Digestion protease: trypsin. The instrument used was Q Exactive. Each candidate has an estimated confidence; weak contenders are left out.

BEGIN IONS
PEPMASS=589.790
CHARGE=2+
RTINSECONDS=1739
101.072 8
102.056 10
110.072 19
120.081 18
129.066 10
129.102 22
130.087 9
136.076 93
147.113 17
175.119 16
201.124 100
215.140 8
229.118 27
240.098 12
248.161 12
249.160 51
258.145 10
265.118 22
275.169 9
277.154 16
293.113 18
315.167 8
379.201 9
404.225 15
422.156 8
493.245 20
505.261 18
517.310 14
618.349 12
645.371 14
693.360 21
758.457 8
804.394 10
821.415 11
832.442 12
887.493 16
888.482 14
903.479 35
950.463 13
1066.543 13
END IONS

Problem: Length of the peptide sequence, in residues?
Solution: Its length is 10 residues.

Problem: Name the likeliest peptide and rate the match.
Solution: DLEQSINMTK
Conf.: confident, 99%

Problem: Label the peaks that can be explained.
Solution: y1+ at 147.113, y2+ at 248.161, y3+ at 379.201, y4+ at 493.245, y6+ at 693.360, y7+ at 821.415, y8+ at 950.463, b2+ at 229.118, y1-H2O+ at 129.102, y1-NH3+ at 130.087, y7-NH3+ at 804.394, a2+ at 201.124, int(SIN) at 315.167, immonium Q at 101.072, immonium E at 102.056
Probably mixed in: IYADVLTEQK (2+, m/z 590.32): y2+ at 275.169, b2+ at 277.154, y4+ at 505.261, y5+ at 618.349, y7+ at 832.442, y8+ at 903.479, y9+ at 1066.543